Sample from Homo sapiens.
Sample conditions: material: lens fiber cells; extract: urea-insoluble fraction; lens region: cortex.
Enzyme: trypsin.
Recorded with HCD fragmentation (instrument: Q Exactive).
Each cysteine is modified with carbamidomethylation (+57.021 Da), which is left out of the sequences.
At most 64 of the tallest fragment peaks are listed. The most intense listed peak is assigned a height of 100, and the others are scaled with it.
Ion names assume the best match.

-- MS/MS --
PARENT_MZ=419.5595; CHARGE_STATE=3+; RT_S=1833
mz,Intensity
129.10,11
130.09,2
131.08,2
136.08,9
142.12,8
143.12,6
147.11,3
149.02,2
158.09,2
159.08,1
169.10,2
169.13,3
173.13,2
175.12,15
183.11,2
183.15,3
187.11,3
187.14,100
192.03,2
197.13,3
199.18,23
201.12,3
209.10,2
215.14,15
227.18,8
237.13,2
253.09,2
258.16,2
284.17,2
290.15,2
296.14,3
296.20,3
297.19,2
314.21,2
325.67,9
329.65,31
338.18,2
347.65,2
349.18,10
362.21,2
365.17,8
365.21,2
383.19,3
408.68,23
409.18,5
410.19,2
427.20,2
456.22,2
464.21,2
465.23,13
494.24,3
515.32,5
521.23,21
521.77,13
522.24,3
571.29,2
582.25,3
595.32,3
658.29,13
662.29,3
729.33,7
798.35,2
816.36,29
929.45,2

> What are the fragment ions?
131.08 [internal-SA-CO] | 158.09 [y1-NH3] | 159.08 [internal-SA] | 173.13 [internal-IS-CO] | 175.12 [y1] | 183.11 [internal-IS-H2O] | 187.14 [a2] | 197.13 [b2-H2O] | 199.18 [internal-IL-CO] | 201.12 [internal-IS] | 209.10 [internal-AH] | 215.14 [b2] | 227.18 [internal-IL] | 296.14 [internal-SAH] | 296.20 [internal-LIS-H2O] | 314.21 [internal-LIS] | 329.65 [y6++] | 349.18 [y3] | 365.17 [y7++] | 408.68 [y8++] | 456.22 [y9-H2O++] | 464.21 [y4] | 465.23 [y9++] | 521.23 [y5] | 521.77 [y10++] | 658.29 [y6] | 729.33 [y7] | 798.35 [y8-H2O] | 816.36 [y8] | 929.45 [y9]

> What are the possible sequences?
TILISAHGN[Deamidated]SSR, confident, 99%